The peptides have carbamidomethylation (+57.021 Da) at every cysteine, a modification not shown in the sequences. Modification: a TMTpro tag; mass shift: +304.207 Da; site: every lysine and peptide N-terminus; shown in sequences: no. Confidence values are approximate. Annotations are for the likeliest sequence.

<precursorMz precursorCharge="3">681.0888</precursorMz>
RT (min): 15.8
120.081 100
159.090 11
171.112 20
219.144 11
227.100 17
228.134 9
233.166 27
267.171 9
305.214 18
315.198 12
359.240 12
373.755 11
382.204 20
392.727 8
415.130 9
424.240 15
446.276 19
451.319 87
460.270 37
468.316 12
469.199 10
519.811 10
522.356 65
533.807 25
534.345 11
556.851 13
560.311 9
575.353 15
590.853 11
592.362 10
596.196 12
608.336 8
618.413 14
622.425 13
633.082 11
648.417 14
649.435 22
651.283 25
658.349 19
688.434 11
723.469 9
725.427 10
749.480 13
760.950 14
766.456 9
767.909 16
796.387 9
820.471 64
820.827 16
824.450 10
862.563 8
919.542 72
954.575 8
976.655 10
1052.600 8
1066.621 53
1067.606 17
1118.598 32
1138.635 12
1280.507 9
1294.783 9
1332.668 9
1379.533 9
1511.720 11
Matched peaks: {"immonium F": 120.08, "int GAV": 228.13, "whole tag": 305.21, "y1": 451.32, "y2": 522.36, "b3": 592.36, "y5": 749.48, "b5": 820.47, "y6": 862.56, "b6": 919.54, "b7": 1066.62}
Candidate peptides:
1. LSSLDVFIIGAVAK [firm, 99%]
PTMs: only the fixed ones
Elemental formula: C83[13C]14H163N17[15N]4O25
Precursor mass error: -1.7 ppm
Explained intensity: 41%
Bond coverage: 8 of 13
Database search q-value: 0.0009
From protein: Peroxisomal membrane protein PMP34 (SLC25A17, O43808)
Organism: Homo sapiens
Residues whose order the peaks leave open: L1-S3, L4-D5, G10-V12

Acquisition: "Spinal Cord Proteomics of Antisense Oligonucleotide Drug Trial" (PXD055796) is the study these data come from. The sample was sourced from Homo sapiens. Conditions of this sample: run type: fraction series; material: spinal cord tissue; extract: high-pH reversed-phase peptide fraction; fraction: 43. Enzymatic digestion was performed using trypsin. Precursors were fragmented using HCD; instrument: Orbitrap Astral.